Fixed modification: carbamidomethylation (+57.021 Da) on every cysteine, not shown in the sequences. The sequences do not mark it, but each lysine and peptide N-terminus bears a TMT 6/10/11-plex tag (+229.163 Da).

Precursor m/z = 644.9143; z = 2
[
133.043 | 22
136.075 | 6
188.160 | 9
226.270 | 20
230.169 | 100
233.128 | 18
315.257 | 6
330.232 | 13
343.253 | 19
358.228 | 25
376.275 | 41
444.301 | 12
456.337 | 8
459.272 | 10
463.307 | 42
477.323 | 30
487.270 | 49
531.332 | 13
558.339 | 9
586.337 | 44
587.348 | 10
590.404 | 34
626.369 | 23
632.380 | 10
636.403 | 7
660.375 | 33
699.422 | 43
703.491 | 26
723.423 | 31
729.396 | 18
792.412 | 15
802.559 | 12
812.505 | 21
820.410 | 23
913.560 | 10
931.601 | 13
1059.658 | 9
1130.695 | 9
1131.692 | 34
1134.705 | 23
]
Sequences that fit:
1. QEVIITK (near certain, 99%)
PTMs: only the fixed ones
Chemical formula: C53[13C]8H107N11[15N]2O16
Theoretical neutral mass: 1287.8168 Da
Mass error: -2.1 ppm
Matched intensity: 54%
Bond coverage: 6 of 6
From protein: Helicase-like transcription factor (HLTF, Q14527)
Position in protein: 953-959
Taxon: Homo sapiens
Order taken from the database: none
Fragment matches:
230.169  cleaved tag
330.232  a1
358.228  b1
376.275  y1
459.272  a2
477.323  y2
487.270  b2
558.339  a3
586.337  b3
590.404  y3
636.403  precursor-NH3++
699.422  b4
703.491  y4
802.559  y5
812.505  b5
913.560  b6
931.601  y6

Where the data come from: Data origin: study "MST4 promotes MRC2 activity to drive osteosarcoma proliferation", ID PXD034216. The sample was obtained from Homo sapiens. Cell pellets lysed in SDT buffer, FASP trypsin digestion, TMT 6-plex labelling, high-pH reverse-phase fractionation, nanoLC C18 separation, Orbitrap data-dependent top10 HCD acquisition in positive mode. Sample details: strain: SaOS-2; material: osteosarcoma cells; tmt mix: MST4 overexpression and empty vector control, three replicates each. Proteolysis was carried out with trypsin. Mass spectrometer: Orbitrap Fusion. Fragmentation method: HCD.